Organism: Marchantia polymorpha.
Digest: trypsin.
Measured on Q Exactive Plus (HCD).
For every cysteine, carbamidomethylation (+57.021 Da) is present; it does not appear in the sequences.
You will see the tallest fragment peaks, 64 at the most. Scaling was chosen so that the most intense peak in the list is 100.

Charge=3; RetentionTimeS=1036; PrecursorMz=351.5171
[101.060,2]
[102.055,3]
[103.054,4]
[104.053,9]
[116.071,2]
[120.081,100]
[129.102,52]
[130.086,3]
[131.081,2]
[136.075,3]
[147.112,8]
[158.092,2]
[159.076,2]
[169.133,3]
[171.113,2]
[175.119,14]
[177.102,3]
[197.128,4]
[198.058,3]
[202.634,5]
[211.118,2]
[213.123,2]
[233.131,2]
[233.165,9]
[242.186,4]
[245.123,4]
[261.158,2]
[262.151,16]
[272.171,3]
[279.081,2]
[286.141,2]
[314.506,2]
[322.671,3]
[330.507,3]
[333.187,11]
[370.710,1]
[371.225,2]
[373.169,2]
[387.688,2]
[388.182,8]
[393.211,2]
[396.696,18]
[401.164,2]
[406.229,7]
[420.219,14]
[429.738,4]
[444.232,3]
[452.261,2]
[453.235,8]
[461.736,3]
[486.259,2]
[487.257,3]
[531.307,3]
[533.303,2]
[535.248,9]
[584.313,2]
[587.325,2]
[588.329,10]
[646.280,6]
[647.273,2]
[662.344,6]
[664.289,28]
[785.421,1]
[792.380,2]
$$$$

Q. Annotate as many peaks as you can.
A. 102.055 -> imm. E, 120.081 -> imm. F, 131.081 -> int SA-CO, 158.092 -> y1-NH3+, 159.076 -> int SA, 175.119 -> y1+, 233.165 -> a2+, 242.186 -> int LK, 245.123 -> y2-NH3+, 261.158 -> b2+, 262.151 -> y2+, 333.187 -> y3+, 371.225 -> int LKE, 373.169 -> int KED, 387.688 -> b7-NH3++, 388.182 -> y7-NH3++, 396.696 -> y7++, 420.219 -> y4+, 444.232 -> y8-H2O++, 453.235 -> y8++, 486.259 -> int LKED, 535.248 -> y5+, 646.280 -> y6-H2O+, 664.289 -> y6+, 792.380 -> y7+

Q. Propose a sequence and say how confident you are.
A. FLKEDSASR - secure